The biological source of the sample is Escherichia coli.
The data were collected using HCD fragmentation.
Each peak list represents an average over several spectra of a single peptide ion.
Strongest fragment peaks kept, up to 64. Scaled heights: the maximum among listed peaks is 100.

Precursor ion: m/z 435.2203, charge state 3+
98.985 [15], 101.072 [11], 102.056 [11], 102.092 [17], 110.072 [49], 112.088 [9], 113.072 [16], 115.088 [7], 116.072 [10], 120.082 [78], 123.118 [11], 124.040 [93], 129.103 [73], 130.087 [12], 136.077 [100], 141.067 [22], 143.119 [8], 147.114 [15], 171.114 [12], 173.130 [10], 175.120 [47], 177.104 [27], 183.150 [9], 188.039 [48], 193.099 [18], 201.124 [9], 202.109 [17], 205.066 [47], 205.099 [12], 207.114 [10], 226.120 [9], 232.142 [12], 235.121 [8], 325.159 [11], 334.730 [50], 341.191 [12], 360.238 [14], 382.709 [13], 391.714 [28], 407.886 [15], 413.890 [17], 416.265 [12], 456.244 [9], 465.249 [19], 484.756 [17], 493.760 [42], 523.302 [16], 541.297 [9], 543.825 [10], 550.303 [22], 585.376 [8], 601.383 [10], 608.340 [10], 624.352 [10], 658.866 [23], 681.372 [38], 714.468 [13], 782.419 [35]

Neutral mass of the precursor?
1302.639 Da, calculated as (m/z − 1.00728) × 3.

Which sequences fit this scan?
GM[Oxidation]LGFTGTYKGR, probability 99%

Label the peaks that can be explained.
* 112.088 = imm. R-NH3
* 120.082 = imm. F
* 136.077 = imm. Y
* 141.067 = b2-CH4SO
* 143.119 = int(LG-CO)
* 171.114 = int(LG)
* 175.120 = y1
* 177.104 = int(GF-CO)
* 205.066 = b2
* 205.099 = int(GF)
* 232.142 = y2
* 341.191 = y6++
* 360.238 = y3
* 382.709 = y7-H2O++
* 391.714 = y7++
* 413.890 = precursor-CH4SO+++
* 456.244 = y8-H2O++
* 465.249 = y8++
* 484.756 = y9-H2O++
* 493.760 = y9++
* 523.302 = y4
* 541.297 = y10-H2O++
* 550.303 = y10++
* 624.352 = y5
* 681.372 = y6
* 782.419 = y7

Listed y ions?
y1, y2, y3, y4, y5, y6, y7, y8, y9 and y10.